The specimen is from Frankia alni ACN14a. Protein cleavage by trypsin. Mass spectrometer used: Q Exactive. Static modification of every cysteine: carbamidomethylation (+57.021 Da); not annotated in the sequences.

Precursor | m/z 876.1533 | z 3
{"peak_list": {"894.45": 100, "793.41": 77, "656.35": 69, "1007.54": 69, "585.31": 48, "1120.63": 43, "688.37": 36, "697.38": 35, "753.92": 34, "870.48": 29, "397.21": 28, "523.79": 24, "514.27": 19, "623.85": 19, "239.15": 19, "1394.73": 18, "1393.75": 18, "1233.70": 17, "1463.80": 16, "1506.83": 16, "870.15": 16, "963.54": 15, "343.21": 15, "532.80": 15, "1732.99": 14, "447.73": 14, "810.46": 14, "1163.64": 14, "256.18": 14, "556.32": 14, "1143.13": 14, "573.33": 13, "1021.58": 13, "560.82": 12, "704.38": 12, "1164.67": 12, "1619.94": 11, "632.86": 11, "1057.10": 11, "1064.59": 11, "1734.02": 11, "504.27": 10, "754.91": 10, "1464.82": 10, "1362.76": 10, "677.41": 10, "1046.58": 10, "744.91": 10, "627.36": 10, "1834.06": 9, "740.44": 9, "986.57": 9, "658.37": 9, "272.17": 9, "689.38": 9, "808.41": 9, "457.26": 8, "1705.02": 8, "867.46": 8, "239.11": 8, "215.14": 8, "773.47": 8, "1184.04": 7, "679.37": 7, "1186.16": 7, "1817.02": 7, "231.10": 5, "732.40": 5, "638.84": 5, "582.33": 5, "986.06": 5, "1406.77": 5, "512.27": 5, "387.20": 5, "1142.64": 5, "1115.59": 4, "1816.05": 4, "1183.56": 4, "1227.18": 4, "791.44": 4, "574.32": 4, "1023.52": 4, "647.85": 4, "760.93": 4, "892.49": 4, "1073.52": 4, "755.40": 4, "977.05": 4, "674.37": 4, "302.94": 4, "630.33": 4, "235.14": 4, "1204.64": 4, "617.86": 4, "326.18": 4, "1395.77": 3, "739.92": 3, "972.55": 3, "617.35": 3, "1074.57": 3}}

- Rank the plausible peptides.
  VRPAGPVGGTATVTELLLTHAAGNPAR 99%

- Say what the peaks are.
  * 215.14 = int LT
* 231.10 = int TE
* 239.11 = int TH
* 239.15 = b2-NH3
* 256.18 = b2
* 326.18 = y3-NH3
* 343.21 = y3
* 397.21 = y8 2+
* 447.73 = y9 2+
* 457.26 = y4
* 504.27 = y10 2+
* 514.27 = y5
* 523.79 = b12-H2O 2+
* 532.80 = b12 2+
* 560.82 = y11 2+
* 573.33 = b13-H2O 2+
* 582.33 = b13 2+
* 585.31 = y6
* 617.35 = y12 2+
* 623.85 = b14-H2O 2+
* 632.86 = b14 2+
* 656.35 = y7
* 677.41 = b7
* 688.37 = b15-H2O 2+
* 697.38 = b15 2+
* 732.40 = y14 2+
* 744.91 = b16-H2O 2+
* 753.92 = b16 2+
* 793.41 = y8
* 810.46 = b17 2+
* 870.15 = p-H2O 3+
* 870.48 = p-NH3 3+
* 892.49 = b10
* 894.45 = y9
* 963.54 = b11
* 977.05 = b20-H2O 2+
* 986.06 = b20 2+
* 986.57 = b20 2+ iso1
* 1007.54 = y10
* 1021.58 = b21 2+
* 1046.58 = b12-H2O
* 1057.10 = b22 2+
* 1064.59 = b12
* 1120.63 = y11
* 1142.64 = b24 2+
* 1163.64 = b13
* 1186.16 = y25 2+
* 1233.70 = y12
* 1362.76 = y13
* 1393.75 = b15
* 1463.80 = y14
* 1506.83 = b16
* 1619.94 = b17
* 1732.99 = b18
* 1816.05 = b19-H2O
* 1817.02 = b19-NH3
* 1834.06 = b19

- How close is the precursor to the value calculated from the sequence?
  The calculated m/z comes out at 876.1523, for an error of +1.1 ppm.